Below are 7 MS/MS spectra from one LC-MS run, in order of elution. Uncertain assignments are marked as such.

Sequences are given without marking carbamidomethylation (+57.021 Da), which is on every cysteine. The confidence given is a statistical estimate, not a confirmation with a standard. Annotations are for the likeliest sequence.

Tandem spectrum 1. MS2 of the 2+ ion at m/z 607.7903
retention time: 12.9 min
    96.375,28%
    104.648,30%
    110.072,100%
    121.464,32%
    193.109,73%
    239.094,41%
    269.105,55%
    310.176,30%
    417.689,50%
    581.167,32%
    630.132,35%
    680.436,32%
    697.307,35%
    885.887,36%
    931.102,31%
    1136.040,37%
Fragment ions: 310.176 y2 | 269.105 b2 | 697.307 b7 | 417.689 b8++ | 110.072 imm(H)
Likeliest peptide: HMQGSGVHAYK
Confidence: good
Backbone bonds with an ion: 4 of 10; Protein match: Catalase (BATR1942_17275, A0ABM5M2Q5); Order taken from the database: H1-M2, Q3-V7, Y10-K11

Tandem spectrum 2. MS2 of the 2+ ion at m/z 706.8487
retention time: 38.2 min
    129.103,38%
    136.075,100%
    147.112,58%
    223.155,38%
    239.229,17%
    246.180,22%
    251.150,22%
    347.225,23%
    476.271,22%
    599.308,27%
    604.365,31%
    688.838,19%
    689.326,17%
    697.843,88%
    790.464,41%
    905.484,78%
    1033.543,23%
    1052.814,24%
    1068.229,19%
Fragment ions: 147.112 y1 | 246.180 y2 | 347.225 y3 | 476.271 y4 | 604.365 y5 | 790.464 y7 | 905.484 y8 | 1033.543 y9 | 129.103 y1-H2O | 697.843 precursor-H2O++ | 136.075 imm(Y)
Likeliest peptide: ESYQDSVKETVK
Confidence: firm
Backbone bonds with an ion: 8 of 11; Protein match: Stage IV sporulation protein A (BATR1942_09270, A0ABM5LYL6); Order taken from the database: E1-Y3, S6-V7

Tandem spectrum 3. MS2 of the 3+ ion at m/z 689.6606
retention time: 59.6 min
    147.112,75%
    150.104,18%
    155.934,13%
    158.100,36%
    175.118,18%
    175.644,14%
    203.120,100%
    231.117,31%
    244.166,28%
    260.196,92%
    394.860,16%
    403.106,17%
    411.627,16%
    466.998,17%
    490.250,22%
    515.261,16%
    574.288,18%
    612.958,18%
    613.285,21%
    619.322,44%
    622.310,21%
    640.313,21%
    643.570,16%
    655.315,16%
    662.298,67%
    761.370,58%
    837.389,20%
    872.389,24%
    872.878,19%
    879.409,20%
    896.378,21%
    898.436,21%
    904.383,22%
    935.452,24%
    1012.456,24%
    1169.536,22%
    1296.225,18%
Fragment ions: 147.112 y1 | 260.196 y2 | 490.250 y4 | 662.298 y6 | 761.370 y7 | 898.436 y8 | 1012.456 y9 | 612.958 y16+++ | 231.117 b2 | 1169.536 b10 | 904.383 b16++ | 203.120 a2 | 403.106 internal GDDD
Likeliest peptide: MVADHQM(+15.99)LLNHVGDDDLK
Confidence: good
Backbone bonds with an ion: 8 of 17; Protein match: DUF3231 family protein (BATR1942_00400, A0ABN3Z5Q1); Order taken from the database: M1-V2, A3-L9, G13-D14

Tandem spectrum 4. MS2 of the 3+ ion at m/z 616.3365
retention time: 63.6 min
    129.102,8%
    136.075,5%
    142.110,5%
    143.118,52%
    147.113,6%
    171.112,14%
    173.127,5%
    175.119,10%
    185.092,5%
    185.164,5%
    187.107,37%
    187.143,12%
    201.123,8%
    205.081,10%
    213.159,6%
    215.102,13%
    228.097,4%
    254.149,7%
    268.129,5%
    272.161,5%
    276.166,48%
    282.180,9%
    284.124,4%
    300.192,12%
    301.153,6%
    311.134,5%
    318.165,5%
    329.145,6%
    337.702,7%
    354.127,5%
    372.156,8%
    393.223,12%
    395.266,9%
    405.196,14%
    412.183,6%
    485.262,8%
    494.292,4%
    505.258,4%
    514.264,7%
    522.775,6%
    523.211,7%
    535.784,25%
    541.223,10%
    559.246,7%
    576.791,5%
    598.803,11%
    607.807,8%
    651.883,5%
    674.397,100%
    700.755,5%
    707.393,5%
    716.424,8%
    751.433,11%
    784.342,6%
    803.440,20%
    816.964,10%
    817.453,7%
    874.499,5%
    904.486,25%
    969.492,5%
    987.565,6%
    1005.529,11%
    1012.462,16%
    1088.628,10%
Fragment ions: 147.113 y1 | 405.196 y3 | 874.499 y7 | 987.565 y8 | 494.292 y8++ | 1088.628 y9 | 651.883 y11++ | 751.433 y13++ | 816.964 y14++ | 215.102 b2 | 129.102 y1-H2O | 707.393 y12-NH3++ | 187.107 a2
Likeliest peptide: DVMAQTITIVNKKEEK
Confidence: firm
Backbone bonds with an ion: 8 of 15; Protein match: HTH cro/C1-type domain-containing protein (BATR1942_06255, A0ABM5LWZ9); Order taken from the database: D1-V2, A4-Q5, T6-I7, V10-K13

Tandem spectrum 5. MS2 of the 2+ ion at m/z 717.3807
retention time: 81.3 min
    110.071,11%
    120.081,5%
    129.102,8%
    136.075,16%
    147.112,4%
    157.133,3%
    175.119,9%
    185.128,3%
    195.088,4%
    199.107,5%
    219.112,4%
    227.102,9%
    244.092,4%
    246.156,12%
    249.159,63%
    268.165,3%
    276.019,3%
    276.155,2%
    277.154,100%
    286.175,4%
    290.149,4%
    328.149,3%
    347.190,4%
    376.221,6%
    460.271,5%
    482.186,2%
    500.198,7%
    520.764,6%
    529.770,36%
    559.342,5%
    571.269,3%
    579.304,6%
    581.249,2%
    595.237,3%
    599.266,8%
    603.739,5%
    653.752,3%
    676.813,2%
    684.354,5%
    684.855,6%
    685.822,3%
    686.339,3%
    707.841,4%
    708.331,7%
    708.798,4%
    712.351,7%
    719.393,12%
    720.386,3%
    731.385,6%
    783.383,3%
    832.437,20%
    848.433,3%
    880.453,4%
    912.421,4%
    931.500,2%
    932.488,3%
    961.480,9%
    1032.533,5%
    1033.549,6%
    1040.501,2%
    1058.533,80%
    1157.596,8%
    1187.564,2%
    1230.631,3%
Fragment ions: 147.112 y1 | 276.155 y2 | 347.190 y3 | 460.271 y4 | 559.342 y5 | 731.385 y7 | 832.437 y8 | 961.480 y9 | 1058.533 y10 | 529.770 y10++ | 1157.596 y11 | 579.304 y11++ | 277.154 b2 | 376.221 b3 | 129.102 y1-H2O | 520.764 y10-H2O++ | 249.159 a2 | 157.133 internal IA-CO | 185.128 internal IA | 199.107 internal PE-CO | 227.102 internal PE | 328.149 internal PET | 500.198 internal PETGD | 599.266 internal PETGDV | 136.075 imm(Y)
Likeliest peptide: IYVPETGDVIAEK
Confidence: firm
Backbone bonds with an ion: 10 of 12; Protein match: serine-type D-Ala-D-Ala carboxypeptidase (BATR1942_20790, A0ABN3ZKG2); Order taken from the database: I1-Y2, G7-D8

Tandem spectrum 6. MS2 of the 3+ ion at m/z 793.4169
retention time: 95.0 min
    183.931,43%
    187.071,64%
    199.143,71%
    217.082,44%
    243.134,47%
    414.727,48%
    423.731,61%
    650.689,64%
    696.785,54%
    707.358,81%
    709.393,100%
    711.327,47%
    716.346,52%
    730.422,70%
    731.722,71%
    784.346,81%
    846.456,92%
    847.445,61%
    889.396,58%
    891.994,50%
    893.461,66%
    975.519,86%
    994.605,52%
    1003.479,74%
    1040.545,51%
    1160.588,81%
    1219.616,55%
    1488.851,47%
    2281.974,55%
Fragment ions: 709.393 y6 | 846.456 y7 | 423.731 y7++ | 975.519 y17++ | 187.071 b2 | 414.727 y7-H2O++
Likeliest peptide: GELEAYEKEGIVTLHTAFSRK
Confidence: tentative

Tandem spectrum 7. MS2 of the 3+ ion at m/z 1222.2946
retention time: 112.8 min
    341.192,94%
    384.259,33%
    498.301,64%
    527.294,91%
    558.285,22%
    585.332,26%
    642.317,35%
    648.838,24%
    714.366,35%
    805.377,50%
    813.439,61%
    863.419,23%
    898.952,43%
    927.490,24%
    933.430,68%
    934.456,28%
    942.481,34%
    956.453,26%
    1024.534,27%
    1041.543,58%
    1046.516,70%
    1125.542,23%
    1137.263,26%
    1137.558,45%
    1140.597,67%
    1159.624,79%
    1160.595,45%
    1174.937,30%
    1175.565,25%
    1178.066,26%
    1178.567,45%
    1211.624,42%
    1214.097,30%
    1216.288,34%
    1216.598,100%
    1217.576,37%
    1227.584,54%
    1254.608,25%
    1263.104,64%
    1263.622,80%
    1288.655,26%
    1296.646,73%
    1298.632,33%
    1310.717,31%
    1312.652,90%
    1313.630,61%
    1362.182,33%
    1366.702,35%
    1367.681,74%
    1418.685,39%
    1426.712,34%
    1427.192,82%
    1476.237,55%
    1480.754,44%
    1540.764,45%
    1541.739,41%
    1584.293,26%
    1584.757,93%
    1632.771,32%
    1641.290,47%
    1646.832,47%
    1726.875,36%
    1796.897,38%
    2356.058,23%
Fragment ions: 341.192 y3 | 527.294 y5 | 642.317 y6 | 805.377 y7 | 933.430 y8 | 1046.516 y9 | 1159.624 y10 | 1296.646 y11 | 648.838 y11++ | 1367.681 y12 | 1480.754 y13 | 863.419 y15++ | 1796.897 y16 | 898.952 y16++ | 956.453 y17++ | 1178.066 y21++ | 1227.584 y22++ | 1263.104 y23++ | 1312.652 y24++ | 1362.182 y25++ | 1426.712 y26++ | 1476.237 y27++ | 1540.764 y28++ | 1584.293 y29++ | 1641.290 y30++ | 384.259 b4 | 498.301 b5 | 585.332 b6 | 714.366 b7 | 813.439 b8 | 942.481 b9 | 1041.543 b10 | 1140.597 b11 | 1310.717 b13 | 1366.702 b26++ | 1254.608 y23-NH3++ | 1632.771 y30-NH3++ | 1024.534 b10-NH3 | 1216.288 precursor-H2O+++ | 1216.598 precursor-NH3+++ | 1178.567 y21++ iso1
Likeliest peptide: AALKNSEVEVVAVNDLTDANMLAHLLQYDSVHGK
Confidence: firm
Backbone bonds with an ion: 23 of 33; Protein match: Glyceraldehyde-3-phosphate dehydrogenase (BATR1942_14955, A0ABM5M1G9); Order taken from the database: A1-K4, N14-T17, N20-M21, S30-V31, H32-K34

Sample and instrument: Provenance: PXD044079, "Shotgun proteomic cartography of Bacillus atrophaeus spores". The sample originates from Bacillus atrophaeus ATCC 9372. Sample conditions: strain: ATCC 9372; material: spores; extract: SDS-PAGE single band, trypsin digest. Cleaved with trypsin. Acquired on Q Exactive HF.